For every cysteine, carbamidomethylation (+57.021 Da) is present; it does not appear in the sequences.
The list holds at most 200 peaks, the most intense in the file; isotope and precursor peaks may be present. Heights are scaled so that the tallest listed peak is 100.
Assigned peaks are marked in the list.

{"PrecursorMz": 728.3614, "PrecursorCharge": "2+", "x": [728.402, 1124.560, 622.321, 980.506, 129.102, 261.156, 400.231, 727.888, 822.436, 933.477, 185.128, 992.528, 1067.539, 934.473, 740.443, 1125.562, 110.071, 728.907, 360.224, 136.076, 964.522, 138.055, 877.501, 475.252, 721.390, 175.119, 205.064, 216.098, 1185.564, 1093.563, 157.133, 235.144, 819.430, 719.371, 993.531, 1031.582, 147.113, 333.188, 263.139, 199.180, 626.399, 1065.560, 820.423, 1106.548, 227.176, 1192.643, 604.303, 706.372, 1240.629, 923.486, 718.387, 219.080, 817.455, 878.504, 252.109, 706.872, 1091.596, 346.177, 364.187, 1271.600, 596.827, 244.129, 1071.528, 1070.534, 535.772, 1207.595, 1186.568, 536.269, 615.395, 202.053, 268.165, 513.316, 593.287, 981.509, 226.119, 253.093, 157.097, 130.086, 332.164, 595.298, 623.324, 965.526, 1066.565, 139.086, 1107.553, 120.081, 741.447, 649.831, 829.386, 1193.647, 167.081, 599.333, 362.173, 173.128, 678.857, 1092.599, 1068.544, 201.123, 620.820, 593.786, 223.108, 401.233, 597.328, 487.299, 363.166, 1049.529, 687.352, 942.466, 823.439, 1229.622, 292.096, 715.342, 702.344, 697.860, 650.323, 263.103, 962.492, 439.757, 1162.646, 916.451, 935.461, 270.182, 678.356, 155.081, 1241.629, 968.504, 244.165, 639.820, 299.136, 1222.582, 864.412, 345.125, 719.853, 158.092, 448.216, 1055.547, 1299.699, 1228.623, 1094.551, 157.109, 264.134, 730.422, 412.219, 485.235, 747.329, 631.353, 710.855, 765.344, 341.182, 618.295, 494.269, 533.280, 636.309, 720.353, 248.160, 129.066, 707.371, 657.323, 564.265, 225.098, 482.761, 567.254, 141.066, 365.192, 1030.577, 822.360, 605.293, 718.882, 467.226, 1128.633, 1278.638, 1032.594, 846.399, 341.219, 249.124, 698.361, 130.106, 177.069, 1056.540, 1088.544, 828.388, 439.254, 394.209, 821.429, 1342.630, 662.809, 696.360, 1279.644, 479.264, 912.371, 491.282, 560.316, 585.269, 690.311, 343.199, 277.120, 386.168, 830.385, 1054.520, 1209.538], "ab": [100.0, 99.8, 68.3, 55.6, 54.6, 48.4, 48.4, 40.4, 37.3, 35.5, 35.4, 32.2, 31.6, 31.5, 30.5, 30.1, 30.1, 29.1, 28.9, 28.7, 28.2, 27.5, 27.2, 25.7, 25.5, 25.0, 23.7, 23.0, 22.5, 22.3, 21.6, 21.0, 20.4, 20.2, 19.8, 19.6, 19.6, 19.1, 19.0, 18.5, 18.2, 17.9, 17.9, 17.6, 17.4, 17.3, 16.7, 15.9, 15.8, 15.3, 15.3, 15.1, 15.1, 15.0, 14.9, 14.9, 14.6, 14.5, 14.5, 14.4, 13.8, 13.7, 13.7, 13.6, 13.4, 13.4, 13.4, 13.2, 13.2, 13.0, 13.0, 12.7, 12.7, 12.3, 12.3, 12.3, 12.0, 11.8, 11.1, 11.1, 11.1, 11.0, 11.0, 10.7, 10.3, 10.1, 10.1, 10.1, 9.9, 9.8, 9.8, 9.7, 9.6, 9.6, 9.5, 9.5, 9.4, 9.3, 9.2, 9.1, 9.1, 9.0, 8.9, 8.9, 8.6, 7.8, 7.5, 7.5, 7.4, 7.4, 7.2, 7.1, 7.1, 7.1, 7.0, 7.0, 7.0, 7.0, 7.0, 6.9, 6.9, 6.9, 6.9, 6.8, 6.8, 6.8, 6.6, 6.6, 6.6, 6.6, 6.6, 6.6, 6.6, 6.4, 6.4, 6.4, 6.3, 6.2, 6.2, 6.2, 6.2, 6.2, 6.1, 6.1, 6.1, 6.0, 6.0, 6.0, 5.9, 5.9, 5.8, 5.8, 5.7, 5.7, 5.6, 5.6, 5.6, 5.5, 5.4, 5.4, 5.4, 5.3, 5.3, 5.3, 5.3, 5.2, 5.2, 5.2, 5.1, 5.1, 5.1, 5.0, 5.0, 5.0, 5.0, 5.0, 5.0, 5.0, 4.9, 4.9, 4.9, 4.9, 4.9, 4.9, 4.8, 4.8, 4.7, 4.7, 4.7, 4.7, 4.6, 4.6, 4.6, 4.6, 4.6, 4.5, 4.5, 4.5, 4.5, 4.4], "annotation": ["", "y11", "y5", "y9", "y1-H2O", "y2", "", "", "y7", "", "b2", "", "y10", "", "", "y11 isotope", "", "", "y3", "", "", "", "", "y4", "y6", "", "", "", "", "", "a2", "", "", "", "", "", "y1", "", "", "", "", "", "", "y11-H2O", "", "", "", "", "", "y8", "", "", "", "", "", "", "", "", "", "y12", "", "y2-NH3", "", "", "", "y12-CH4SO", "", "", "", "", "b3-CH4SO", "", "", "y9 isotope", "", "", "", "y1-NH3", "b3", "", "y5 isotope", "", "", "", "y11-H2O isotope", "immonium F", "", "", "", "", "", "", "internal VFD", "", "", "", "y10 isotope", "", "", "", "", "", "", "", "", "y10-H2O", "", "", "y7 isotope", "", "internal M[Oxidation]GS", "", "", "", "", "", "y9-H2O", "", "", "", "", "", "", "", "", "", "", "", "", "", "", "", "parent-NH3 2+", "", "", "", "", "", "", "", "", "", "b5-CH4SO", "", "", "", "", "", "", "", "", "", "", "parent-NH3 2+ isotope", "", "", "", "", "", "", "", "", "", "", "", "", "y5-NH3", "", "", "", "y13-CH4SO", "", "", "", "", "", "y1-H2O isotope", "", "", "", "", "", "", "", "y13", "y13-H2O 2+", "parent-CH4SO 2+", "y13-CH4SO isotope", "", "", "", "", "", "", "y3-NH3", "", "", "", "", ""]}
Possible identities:
- IAM[Oxidation]GSGTTVFDVNK (confidence 0.99)
Modifications: oxidation on M3 | Precursor error: +0.5 ppm | Share of listed intensity explained: 31% | Cleavages seen: 13 of 13 | Measured neutral mass: 1454.708 Da | Order taken from the database: none

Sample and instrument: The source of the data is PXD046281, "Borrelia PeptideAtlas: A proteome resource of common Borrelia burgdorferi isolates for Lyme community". Biological source: Borreliella burgdorferi. Experimental condition: run type: fraction series; strain: B31-5A4; extract: total proteome, high pH reversed-phase fractionation; fraction: fraction 5.